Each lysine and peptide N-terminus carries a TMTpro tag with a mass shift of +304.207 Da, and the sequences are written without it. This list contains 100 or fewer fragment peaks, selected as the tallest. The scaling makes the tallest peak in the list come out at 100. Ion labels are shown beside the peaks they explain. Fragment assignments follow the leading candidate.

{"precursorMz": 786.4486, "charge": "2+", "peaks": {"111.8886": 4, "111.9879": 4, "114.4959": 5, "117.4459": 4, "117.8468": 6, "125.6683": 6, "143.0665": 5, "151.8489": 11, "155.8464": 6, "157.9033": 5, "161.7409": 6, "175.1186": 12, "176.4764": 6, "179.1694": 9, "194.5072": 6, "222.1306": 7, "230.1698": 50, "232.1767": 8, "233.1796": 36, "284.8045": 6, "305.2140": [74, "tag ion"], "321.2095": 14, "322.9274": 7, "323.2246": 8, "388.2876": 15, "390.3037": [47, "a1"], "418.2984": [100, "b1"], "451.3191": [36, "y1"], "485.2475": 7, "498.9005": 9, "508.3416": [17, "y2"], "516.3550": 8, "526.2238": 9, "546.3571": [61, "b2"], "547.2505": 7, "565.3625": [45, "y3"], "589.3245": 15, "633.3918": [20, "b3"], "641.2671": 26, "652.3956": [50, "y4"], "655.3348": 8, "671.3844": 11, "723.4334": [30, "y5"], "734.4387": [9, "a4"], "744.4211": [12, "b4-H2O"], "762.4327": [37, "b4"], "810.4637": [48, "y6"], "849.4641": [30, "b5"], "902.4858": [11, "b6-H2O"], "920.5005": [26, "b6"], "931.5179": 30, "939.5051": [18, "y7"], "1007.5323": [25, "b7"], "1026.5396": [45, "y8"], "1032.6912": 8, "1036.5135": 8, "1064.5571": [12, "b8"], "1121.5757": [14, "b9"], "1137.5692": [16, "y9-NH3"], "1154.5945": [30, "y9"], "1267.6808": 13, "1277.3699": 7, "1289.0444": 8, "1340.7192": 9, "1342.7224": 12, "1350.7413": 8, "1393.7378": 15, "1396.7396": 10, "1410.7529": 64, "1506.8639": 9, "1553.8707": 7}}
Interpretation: LQSESASGGK
Confidence in the match: very high, 99%
Error: +0.9 ppm | Intensity explained: 60% | Precursor neutral mass: 1570.883 Da | Order not fixed by the main ion series: none

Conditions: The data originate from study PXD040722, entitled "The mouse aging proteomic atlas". Source species: Mus musculus. The sample: strain: C57BL/6J; genotype: wild type; mixed in run: ages 6, 15, 24 and 30 months. enzyme=trypsin. Instrument used: Orbitrap Fusion Lumos.